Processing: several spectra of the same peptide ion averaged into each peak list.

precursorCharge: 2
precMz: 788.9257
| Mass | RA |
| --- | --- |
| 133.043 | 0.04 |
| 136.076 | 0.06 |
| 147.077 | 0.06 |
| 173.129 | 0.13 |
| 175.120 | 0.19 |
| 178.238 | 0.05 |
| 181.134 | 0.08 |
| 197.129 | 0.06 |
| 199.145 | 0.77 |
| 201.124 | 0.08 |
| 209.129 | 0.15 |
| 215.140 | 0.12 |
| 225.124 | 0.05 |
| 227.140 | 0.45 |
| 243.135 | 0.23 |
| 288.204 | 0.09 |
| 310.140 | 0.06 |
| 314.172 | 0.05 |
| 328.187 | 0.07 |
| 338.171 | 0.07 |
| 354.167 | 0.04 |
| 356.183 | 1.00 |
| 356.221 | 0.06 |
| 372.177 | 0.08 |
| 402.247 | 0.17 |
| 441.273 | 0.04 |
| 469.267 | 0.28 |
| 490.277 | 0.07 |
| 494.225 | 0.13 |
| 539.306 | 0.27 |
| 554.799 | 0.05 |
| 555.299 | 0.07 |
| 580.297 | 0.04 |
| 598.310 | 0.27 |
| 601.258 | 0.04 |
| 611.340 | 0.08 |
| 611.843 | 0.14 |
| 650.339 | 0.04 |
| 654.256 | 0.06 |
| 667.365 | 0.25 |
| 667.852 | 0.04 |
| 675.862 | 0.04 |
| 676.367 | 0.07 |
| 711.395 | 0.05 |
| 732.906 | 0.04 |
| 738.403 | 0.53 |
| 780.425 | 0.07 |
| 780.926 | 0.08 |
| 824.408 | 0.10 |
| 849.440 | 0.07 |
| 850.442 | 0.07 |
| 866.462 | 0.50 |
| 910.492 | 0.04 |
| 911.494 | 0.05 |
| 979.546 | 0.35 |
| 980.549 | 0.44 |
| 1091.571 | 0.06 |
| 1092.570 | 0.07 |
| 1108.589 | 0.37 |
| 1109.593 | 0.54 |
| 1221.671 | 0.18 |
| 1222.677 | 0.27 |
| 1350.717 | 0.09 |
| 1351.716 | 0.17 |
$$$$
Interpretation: (ac)-ALEIELQAQHNLR 0.99
Modifications: acetylation on the N-terminus
Fragment annotation: 356.183: b3, 199.145: a2, 738.403: y6, 866.462: y7, 227.140: b2, 1108.589: y9, 979.546: y8, 469.267: b4, 598.310: b5, 539.306: y4, 1222.677: y10 isotope, 667.365: y5, 243.135: internal LE, 175.120: y1, 1221.671: y10, 402.247: y3, 209.129: b2-H2O, 215.140: internal LE-CO, 288.204: y2, 1350.717: y11, 372.177: internal EIE, 611.340: y10^2, 490.277: y8^2, 338.171: b3-H2O, 555.299: y9^2 isotope, 676.367: y11^2 isotope, 328.187: a3, 850.442: y7-NH3 isotope, 1092.570: y9-NH3 isotope, 849.440: y7-NH3, 1091.571: y9-NH3, 356.221: internal LEI, 554.799: y9^2, 225.124: internal LE-H2O, 711.395: b6, 675.862: y11^2, 650.339: y5-NH3, 441.273: a4, 910.492: b8, 580.297: b5-H2O, 354.167: internal EIE-H2O

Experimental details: In terms of species, the sample is from Homo sapiens. The fragmentation method was HCD.